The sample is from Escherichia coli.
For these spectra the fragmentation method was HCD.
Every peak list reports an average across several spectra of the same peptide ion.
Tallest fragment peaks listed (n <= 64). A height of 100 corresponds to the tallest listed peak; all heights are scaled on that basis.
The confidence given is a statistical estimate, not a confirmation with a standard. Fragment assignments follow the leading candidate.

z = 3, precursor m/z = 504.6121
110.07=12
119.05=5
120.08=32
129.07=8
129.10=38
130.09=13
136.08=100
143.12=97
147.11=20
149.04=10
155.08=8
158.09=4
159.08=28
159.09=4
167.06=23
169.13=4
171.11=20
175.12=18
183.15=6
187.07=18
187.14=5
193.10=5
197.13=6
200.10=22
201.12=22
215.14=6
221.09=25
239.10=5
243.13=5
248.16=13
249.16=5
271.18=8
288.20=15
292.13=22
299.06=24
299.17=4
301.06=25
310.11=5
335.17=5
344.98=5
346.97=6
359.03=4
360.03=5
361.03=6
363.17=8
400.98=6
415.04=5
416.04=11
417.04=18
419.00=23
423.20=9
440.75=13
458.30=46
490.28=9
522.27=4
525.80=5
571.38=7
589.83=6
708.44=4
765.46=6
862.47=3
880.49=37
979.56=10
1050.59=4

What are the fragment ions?
110.07: Imm-H
129.07: internal-GA
129.10: y1-H2O
130.09: y1-NH3
136.08: Imm-Y
143.12: a2
147.11: y1
171.11: b2
187.14: internal-LT-CO
193.10: internal-YG-CO
197.13: internal-LT-H2O
200.10: internal-GAA
215.14: internal-LT
221.09: internal-YG
248.16: y2
249.16: y2 isotope
292.13: internal-YGA
299.17: internal-GAAV
310.11: internal-N[Deamidated]GH
363.17: internal-YGAA
423.20: internal-N[Deamidated]GHL
440.75: y8++
458.30: y4
490.28: y9++
525.80: y10++
571.38: y5
589.83: y12++
708.44: y6
765.46: y7
862.47: y8-H2O
880.49: y8
979.56: y9
1050.59: y10

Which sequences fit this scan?
GIYGAAVN[Deamidated]GHLPLTK
Estimated confidence: confident, 99%

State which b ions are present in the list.
b2.

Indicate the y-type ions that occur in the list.
y1, y2, y4, y5, y6, y7, y8, y9, y10 and y12.

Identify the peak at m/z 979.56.
The peak at m/z 979.56 is assigned to y9, which represents the last 9 residues (VNGHLPLTK), charge 1+.